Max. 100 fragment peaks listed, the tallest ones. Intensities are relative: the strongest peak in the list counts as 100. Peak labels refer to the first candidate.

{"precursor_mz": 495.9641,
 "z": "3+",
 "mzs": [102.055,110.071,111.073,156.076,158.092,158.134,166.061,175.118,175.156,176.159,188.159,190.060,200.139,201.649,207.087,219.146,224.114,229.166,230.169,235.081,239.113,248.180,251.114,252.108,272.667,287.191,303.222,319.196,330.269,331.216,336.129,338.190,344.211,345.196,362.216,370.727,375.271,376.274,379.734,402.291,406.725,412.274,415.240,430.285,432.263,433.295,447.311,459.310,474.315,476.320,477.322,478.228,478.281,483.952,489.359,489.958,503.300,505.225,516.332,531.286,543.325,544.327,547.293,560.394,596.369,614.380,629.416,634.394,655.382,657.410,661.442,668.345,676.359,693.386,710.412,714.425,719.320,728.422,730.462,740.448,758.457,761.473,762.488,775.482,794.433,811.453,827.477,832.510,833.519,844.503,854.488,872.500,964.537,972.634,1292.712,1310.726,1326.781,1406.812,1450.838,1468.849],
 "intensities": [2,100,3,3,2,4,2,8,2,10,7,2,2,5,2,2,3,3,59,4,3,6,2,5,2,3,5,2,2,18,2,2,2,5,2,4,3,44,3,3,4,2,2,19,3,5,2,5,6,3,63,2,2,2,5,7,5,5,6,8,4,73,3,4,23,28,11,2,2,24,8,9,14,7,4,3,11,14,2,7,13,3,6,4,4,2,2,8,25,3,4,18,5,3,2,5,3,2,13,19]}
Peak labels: imm H (110.071) | imm H M+1 (111.073) | int. NH-CO (224.114) | whole tag (230.169) | int. HT (239.113) | int. NH (252.108) | a1 (303.222) | b1 (331.216) | y1 (376.274) | a2 (402.291) | y5-NH3++ (406.725) | b2-H2O (412.274) | y5++ (415.240) | b2 (430.285) | y2-H2O (459.310) | y2 (477.322) | precursor-H2O+++ (489.958) | a3 (516.332) | b3 (544.327) | b8-NH3++ (547.293) | y3-H2O (596.369) | y3 (614.380) | a4 (629.416) | b4 (657.410) | y4-H2O (710.412) | y4 (728.422) | a5 (730.462) | b5-H2O (740.448) | b5 (758.457) | y5-H2O (811.453) | a6 (844.503) | b6-H2O (854.488) | b6 (872.500)
Putative peptide: [+229.1629]-TVNITNHTK[+229.1629]
Estimated probability: 99%
Modifications: a TMT 6/10/11-plex tag on the N-terminus and a TMT 6/10/11-plex tag on K9
Molecular formula: C59[13C]8H114N16[15N]2O19
Calculated mass: 1484.8717 Da
Mass error: -0.8 ppm
Intensity explained: 65%
Protein: Uncharacterized protein (NEMVEDRAFT_v1g206143, A7S3B1)
Residues: 851-859
Taxon: Nematostella vectensis
Measured neutral mass: 1484.870 Da
Residues the ladder does not order: none

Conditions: The analysed material came from Nematostella vectensis. Recorded for this sample: material: decellularized mesoglea (extracellular matrix). For digestion, trypsin was used. The instrument used was Q Exactive.